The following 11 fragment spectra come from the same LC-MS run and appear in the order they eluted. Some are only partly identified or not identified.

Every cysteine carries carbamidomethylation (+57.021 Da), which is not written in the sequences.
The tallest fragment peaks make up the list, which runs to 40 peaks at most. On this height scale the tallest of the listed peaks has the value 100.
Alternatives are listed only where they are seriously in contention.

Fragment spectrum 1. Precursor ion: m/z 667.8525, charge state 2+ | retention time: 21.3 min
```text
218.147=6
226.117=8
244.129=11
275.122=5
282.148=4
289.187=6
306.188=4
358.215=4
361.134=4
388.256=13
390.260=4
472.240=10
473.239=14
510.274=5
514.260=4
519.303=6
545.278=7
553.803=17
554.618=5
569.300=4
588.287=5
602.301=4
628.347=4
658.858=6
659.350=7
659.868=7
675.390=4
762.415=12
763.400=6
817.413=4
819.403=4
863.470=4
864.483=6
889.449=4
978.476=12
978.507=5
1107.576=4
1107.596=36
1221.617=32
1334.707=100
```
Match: LDKDTSGVMVAAK
Est. probability: 99%
Elemental formula: C56H99N15O20S | Backbone bonds with an ion: 10 of 12 | Source protein: Pseudouridine synthase (CCNA_00485, A0A0H3C4T0)
Annotation:
218.147 → y2
244.129 → internal SGV
289.187 → y3
361.134 → internal DTSG
388.256 → y4
472.240 → b4
519.303 → y5
545.278 → y11-NH3(2+)
553.803 → y11(2+)
602.301 → y12-H2O(2+)
658.858 → precursor-H2O(2+)
659.350 → precursor-NH3(2+)
675.390 → y7
762.415 → y8
863.470 → y9
978.507 → y10
1221.617 → y12
1334.707 → precursor

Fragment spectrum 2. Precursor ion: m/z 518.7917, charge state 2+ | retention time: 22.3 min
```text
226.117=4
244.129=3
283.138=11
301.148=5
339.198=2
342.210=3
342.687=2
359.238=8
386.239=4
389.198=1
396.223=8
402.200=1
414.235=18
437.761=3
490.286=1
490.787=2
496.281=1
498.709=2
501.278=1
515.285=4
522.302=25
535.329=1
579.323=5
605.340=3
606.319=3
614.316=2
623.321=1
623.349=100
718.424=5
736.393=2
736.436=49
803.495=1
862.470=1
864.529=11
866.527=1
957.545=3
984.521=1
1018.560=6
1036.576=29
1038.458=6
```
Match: GDKITYAIR
Est. probability: 50%
Lower-ranked matches: GDKITYALR - 50%
I/L variants: identical fragment masses.
Annotation (first sequence):
244.129 → internal DK
283.138 → b3-H2O
301.148 → b3
342.210 → y3-NH3
359.238 → y3
386.239 → a4
396.223 → b4-H2O
414.235 → b4
490.286 → y8(2+)
515.285 → b5
522.302 → y4
605.340 → y5-H2O
606.319 → y5-NH3
623.349 → y5
718.424 → y6-H2O
736.436 → y6
862.470 → b8
864.529 → y7
1036.576 → precursor

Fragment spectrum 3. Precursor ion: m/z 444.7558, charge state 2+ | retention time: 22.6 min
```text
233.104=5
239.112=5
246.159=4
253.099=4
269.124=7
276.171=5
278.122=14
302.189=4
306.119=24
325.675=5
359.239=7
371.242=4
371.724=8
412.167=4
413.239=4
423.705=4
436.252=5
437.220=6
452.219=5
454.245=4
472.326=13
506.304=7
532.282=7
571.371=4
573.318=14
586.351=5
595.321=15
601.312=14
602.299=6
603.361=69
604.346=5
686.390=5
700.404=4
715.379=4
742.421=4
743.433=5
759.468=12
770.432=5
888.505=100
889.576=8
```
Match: ERPAFLR
Est. probability: 98%
Elemental formula: C40H65N13O10 | Backbone bonds with an ion: 5 of 6 | Source protein: Glutathione S-transferase (CCNA_00818, A0A0H3C5M3)
Annotation:
269.124 → b2-NH3
302.189 → y5(2+)
371.724 → y6-NH3(2+)
436.252 → precursor-NH3(2+)
437.220 → b4-NH3
454.245 → b4
506.304 → y4
573.318 → a5
601.312 → b5
603.361 → y5
742.421 → y6-NH3
759.468 → y6
888.505 → precursor

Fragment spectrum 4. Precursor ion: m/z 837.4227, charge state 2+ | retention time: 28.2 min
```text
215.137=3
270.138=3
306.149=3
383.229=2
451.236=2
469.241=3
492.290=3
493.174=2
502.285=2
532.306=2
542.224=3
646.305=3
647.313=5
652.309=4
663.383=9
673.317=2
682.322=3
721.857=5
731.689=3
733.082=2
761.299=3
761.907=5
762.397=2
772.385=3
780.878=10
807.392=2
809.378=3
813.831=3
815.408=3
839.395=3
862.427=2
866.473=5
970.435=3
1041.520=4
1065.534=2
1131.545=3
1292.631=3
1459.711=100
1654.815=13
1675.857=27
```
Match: ITPAHDFNDFGVGKR
Est. probability: 90%
Elemental formula: C75H112N22O22 | Backbone bonds with an ion: 4 of 14 | Source protein: Valine--tRNA ligase (valS, Q9A8N3)
Annotation:
215.137 → b2
383.229 → b4
502.285 → b5-H2O
646.305 → y11(2+)
663.383 → y6
673.317 → y12-NH3(2+)
721.857 → y13-NH3(2+)
780.878 → y14(2+)
1459.711 → y13

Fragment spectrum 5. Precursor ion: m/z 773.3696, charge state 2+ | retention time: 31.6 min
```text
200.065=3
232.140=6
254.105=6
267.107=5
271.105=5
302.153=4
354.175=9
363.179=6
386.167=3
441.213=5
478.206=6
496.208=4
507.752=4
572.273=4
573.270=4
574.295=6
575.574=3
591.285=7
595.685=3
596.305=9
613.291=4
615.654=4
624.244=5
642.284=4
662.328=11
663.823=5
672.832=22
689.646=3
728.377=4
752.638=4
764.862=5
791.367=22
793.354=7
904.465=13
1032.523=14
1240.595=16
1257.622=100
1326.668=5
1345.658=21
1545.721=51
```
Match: NSSPQQIEALDMGR
Est. probability: 99%
Elemental formula: C62H104N20O24S | Backbone bonds with an ion: 11 of 13 | Source protein: UPF0262 protein CCNA_02430 (CCNA_02430, B8GZA6)
Annotation:
232.140 → y2
271.105 → b3-H2O
354.175 → internal PQQ
363.179 → y3
386.167 → b4
478.206 → y4
507.752 → y9-H2O(2+)
572.273 → y10-NH3(2+)
591.285 → y5
596.305 → internal PQQIE
642.284 → b6
662.328 → y6
663.823 → y12-H2O(2+)
672.832 → y12(2+)
764.862 → precursor-NH3(2+)
791.367 → y7
1032.523 → y9
1240.595 → y11-NH3
1257.622 → y11
1545.721 → precursor

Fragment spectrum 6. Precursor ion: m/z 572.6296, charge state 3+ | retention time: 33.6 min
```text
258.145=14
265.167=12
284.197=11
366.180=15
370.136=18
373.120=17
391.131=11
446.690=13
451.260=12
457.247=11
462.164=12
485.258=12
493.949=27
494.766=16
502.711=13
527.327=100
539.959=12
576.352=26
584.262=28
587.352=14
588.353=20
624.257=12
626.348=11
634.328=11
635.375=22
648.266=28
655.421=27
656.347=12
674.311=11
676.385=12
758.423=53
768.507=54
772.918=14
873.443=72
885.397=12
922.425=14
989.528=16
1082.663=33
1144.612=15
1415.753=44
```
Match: GDGAM[Oxidation]DASNLLKPALAR
Est. probability: 90%
Elemental formula: C71H122N22O25S | Backbone bonds with an ion: 5 of 16 | Source protein: Chaperone protein ClpB (clpB, Q9A9T4)
Annotation:
527.327 → y5
626.348 → y12-NH3(2+)
655.421 → y6
768.507 → y7
1082.663 → y10
1415.753 → y13

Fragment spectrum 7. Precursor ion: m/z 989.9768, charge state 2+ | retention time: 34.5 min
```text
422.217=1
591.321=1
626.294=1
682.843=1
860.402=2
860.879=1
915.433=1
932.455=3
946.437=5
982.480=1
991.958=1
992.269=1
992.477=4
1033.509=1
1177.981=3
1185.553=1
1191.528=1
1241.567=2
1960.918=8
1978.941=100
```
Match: LFYSNLGHTPSTWNDAR
Est. probability: 60%
Annotation:
915.433 → b8-NH3
932.455 → b8
946.437 → y8
1033.509 → b9
1241.567 → y11
1978.941 → precursor

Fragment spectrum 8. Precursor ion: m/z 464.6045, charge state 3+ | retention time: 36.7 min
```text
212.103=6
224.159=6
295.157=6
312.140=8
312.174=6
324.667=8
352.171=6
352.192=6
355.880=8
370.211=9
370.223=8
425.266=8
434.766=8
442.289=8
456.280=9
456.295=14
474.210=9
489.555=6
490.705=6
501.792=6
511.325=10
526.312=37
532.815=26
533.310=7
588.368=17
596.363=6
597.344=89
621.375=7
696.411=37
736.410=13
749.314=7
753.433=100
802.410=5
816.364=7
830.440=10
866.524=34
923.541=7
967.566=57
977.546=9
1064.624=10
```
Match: VDLPTIGVATIHR
Est. probability: 99%
Elemental formula: C62H106N18O18 | Backbone bonds with an ion: 9 of 12 | Source protein: UDP-2,3-diacylglucosamine pyrophosphatase LpxI (lpxI, Q9A716)
Annotation:
312.174 → y2
425.266 → y3
526.312 → y4
532.815 → y10(2+)
597.344 → y5
696.411 → y6
736.410 → y7-NH3
753.433 → y7
866.524 → y8
967.566 → y9
1064.624 → y10

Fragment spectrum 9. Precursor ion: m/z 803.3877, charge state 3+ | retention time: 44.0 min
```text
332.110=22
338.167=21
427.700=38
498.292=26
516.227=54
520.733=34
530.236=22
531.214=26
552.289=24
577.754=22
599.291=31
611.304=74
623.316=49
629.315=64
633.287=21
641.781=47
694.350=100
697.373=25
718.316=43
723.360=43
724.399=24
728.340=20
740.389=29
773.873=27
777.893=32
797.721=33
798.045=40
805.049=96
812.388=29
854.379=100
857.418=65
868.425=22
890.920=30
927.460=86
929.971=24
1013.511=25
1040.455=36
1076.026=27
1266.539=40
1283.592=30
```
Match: ISEDALLDVGIQNWCAANGYAK
Est. probability: 90%
Elemental formula: C105H162N28O35S | Backbone bonds with an ion: 10 of 21 | Source protein: OAR protein (CCNA_00974, A0A0H3C6X0)
Annotation:
332.110 → internal SED
427.700 → y8(2+)
516.227 → b5
520.733 → y9(2+)
577.754 → y10(2+)
611.304 → b6-H2O
623.316 → y6
629.315 → b6
641.781 → y11(2+)
694.350 → y7
718.316 → y13-NH3(2+)
797.721 → precursor-NH3(3+)
854.379 → y8
857.418 → b8
1013.511 → b10
1040.455 → y9

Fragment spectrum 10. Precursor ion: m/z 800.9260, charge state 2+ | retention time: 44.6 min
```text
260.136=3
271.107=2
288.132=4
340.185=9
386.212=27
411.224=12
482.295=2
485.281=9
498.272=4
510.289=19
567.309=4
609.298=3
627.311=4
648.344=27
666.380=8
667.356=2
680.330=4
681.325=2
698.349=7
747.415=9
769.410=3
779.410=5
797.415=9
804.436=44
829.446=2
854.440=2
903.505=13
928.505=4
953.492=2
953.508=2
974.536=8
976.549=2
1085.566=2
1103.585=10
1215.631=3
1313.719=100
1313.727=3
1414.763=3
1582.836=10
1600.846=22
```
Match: WTPLEAVGVYVPGGR
Est. probability: 99%
Elemental formula: C75H113N19O20 | Backbone bonds with an ion: 10 of 14 | Source protein: Histidinol dehydrogenase (hisD, Q9A5V1)
Annotation:
260.136 → a2
288.132 → b2
340.185 → internal PLE
386.212 → y4
411.224 → internal PLEA
485.281 → y5
498.272 → b4
510.289 → internal PLEAV
567.309 → internal PLEAVG
609.298 → b5-H2O
627.311 → b5
648.344 → y6
680.330 → b6-H2O
698.349 → b6
747.415 → y7
779.410 → b7-H2O
797.415 → b7
804.436 → y8
854.440 → b8
903.505 → y9
953.508 → b9
974.536 → y10
1085.566 → y11-H2O
1103.585 → y11
1215.631 → b11
1313.719 → y13
1414.763 → y14
1600.846 → precursor

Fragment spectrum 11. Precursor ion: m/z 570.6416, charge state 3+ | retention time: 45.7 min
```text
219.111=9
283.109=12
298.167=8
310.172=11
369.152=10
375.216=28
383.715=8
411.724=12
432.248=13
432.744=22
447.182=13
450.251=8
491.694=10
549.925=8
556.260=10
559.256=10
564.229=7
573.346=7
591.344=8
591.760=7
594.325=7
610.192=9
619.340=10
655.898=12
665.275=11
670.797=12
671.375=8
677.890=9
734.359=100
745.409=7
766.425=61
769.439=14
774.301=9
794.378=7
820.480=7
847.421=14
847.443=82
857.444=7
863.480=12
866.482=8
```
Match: FRAPFDLPPFALYR
Est. probability: 90%
Elemental formula: C85H120N20O18 | Backbone bonds with an ion: 5 of 13 | Source protein: Anthranilate synthase component 1 (trpE, A0A0H3C9J6)
Annotation:
219.111 → internal FA
310.172 → b5(2+)
375.216 → b3
383.715 → y6(2+)
432.248 → y7(2+)
591.344 → a5
619.340 → b5
734.359 → b6
766.425 → y6
847.443 → b7
863.480 → y7

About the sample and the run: The sample analysed here came from Caulobacter vibrioides NA1000. The proteins had been digested by trypsin. The instrument was timsTOF Pro.